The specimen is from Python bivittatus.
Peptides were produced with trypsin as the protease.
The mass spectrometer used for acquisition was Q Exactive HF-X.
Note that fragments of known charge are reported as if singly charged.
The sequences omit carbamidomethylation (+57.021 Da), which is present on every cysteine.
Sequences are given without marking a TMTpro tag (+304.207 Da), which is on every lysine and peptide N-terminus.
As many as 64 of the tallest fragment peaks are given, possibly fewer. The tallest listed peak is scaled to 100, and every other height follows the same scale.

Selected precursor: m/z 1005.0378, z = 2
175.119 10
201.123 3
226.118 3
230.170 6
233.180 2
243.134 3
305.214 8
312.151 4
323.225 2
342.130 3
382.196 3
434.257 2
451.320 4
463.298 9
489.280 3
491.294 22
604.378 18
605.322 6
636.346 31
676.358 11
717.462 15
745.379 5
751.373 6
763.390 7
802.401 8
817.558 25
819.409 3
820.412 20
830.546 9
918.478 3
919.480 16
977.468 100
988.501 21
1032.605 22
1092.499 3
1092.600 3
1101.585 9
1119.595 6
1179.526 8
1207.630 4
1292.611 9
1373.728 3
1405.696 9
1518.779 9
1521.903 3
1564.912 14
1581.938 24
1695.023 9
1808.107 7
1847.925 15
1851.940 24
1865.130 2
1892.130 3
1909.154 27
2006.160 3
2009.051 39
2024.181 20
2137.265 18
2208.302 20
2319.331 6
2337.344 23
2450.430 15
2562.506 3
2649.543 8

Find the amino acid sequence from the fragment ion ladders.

The 2+ precursor at m/z 1005.0378 corresponds to a neutral mass of 2008.061 Da.

y series from the C-terminal end, starting value H2O + H+ (19.018):
y1 175.119: +156.101 = R
y(n) 489.280: +314.161 = an unassigned stretch
y(n) 636.346: +147.066 = F
y(n) 751.373: +115.027 = D
y(n) 977.468: +226.095 = tentatively E + P, order unknown
y(n) 1092.499: +115.031 = D
y(n) 1179.526: +87.027 = S
y(n) 1292.611: +113.085 = L/I
y(n) 1405.696: +113.085 = L/I
y(n) 1518.779: +113.083 = L/I
Step from the last y ion to MH+: 490.29 = W with the terminal +304.21

Starting from a proton (1.007), the b series reads from the N-terminus:
b1 491.294: +490.287 = W with the terminal +304.21
b2 604.378: +113.084 = L/I
b3 717.462: +113.084 = L/I
b4 830.546: +113.084 = L/I
b6 1032.605: +202.059 = tentatively A + M, or D + S, order unknown
b(n) 1373.728: +341.123 = an unassigned stretch

What the steps support is WLLLSD[226.095 Da]DF[314.161 Da]R; they leave the rest open. L = Leu or Ile.

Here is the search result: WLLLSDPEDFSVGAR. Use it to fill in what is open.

PE accounts for the 226.095 gap (calc. 226.095).
SVGA accounts for the 314.161 gap (calc. 314.159).
Total: 2008.059 Da calculated, 2008.061 Da from the precursor.

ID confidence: near certain
Explained peaks:
| m/z | ion |
|---|---|
| 175.12 | y(1) |
| 305.21 | tag ion |
| 342.13 | int(DPE) |
| 463.30 | a(1) |
| 489.28 | y(5) |
| 491.29 | b(1) |
| 604.38 | b(2) |
| 636.35 | y(6) |
| 717.46 | b(3) |
| 751.37 | y(7) |
| 830.55 | b(4) |
| 977.47 | y(9) |
| 1032.61 | b(6) |
| 1092.50 | y(10) |
| 1179.53 | y(11) |
| 1292.61 | y(12) |
| 1373.73 | b(9) |
| 1405.70 | y(13) |
| 1518.78 | y(14) |